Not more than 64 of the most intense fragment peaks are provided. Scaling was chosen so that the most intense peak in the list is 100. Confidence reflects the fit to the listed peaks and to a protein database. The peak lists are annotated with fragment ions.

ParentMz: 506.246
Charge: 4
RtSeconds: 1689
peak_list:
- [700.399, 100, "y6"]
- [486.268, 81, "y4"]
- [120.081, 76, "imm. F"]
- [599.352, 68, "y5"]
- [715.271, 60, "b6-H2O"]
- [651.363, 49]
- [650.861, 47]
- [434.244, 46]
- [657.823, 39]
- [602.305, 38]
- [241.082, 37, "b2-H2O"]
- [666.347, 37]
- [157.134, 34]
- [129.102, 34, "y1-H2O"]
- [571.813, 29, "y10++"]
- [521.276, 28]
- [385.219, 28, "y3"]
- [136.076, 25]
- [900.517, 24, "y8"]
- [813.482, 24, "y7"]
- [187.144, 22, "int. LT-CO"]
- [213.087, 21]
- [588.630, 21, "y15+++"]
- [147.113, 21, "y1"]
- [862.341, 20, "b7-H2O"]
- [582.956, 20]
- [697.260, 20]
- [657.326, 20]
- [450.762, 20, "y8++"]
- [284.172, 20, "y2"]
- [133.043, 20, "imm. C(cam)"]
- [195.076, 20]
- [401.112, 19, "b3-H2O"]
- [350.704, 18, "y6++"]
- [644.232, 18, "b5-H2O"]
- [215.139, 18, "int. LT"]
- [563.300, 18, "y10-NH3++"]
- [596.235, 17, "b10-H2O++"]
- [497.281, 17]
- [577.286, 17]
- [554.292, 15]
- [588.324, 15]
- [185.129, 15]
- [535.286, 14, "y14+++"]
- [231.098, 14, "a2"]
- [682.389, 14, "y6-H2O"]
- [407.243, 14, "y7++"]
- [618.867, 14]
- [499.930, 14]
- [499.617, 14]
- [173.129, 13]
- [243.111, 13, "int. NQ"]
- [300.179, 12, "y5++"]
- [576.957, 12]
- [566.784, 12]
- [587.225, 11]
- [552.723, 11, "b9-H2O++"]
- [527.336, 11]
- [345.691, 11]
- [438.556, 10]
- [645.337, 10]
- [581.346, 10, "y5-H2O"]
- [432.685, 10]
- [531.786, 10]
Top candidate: EEC[Carbamidomethyl]DKAFNQSLTLTTHK, probability 99%
PTMs: carbamidomethylation on C3; Chemical formula: C85H136N24O31S

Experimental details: Conditions of this sample: run type: standard. Ion dissociation was performed by HCD. Sample: chemically synthesised peptides.